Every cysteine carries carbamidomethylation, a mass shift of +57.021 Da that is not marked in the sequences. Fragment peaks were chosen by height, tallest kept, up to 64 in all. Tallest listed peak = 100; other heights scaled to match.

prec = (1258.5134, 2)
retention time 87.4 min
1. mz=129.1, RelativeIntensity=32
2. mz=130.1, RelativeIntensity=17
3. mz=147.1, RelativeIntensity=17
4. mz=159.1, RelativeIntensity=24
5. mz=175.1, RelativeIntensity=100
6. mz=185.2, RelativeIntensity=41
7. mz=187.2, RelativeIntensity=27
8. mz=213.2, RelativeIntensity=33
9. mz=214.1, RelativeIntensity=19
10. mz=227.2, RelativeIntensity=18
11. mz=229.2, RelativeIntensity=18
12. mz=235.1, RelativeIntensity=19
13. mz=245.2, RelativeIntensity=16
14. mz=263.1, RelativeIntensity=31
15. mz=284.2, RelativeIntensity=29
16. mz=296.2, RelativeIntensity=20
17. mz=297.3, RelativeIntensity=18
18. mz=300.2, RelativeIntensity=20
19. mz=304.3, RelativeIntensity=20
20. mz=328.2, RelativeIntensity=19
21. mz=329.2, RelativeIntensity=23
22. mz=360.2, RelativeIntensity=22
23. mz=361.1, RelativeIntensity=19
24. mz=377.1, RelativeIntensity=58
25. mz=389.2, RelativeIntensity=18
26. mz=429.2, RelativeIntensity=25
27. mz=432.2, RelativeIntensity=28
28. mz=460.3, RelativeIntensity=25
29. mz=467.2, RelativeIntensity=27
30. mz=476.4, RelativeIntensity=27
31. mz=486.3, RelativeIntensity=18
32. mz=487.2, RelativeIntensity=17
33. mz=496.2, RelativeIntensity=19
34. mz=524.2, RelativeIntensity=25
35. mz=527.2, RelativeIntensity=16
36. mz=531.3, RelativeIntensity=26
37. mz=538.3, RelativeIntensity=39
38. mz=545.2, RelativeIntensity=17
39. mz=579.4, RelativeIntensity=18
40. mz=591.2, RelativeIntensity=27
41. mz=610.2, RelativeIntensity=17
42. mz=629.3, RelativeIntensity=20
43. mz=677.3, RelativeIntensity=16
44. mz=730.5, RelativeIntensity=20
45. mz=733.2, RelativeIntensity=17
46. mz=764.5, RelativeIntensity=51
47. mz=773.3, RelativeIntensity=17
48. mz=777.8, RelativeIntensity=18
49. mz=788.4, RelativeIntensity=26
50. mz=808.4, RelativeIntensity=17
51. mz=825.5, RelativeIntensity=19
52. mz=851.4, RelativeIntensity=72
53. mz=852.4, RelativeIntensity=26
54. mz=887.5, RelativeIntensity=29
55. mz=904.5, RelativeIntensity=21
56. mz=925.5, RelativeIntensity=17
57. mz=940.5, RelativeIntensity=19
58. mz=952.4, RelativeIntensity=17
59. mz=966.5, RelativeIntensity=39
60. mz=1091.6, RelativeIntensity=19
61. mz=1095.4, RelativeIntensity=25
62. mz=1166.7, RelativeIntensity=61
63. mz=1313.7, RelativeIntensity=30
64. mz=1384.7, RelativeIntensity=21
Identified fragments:
175.1  y1
304.3  y2
467.2  y3
538.3  y4
764.5  y6
851.4  y7
966.5  y8
1095.4  y9
1166.7  y10
1313.7  y11
1384.7  y12
329.2  b3
476.4  b4
591.2  b5
825.5  b7
808.4  b7-NH3
187.2  a2
852.4  y7 isotope
Possible identities:
1. DVNM(ox)DFSYGSAFAEDSPEAYER, 99%
Precursor mass error: +0.0 ppm
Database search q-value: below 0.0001
Taxon: Mycolicibacterium smegmatis
Observed mass: 2515.012 Da

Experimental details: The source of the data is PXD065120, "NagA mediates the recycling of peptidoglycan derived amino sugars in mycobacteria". Material from Mycolicibacterium smegmatis was analysed. Experimental condition: material: whole cells; medium: Middlebrook 7H9; time: mid-exponential phase (OD600 0.8); genotype: wild type. Proteolysis: trypsin. Acquisition instrument: Orbitrap Fusion. MS2 resolution: low (0.5 m/z tolerance).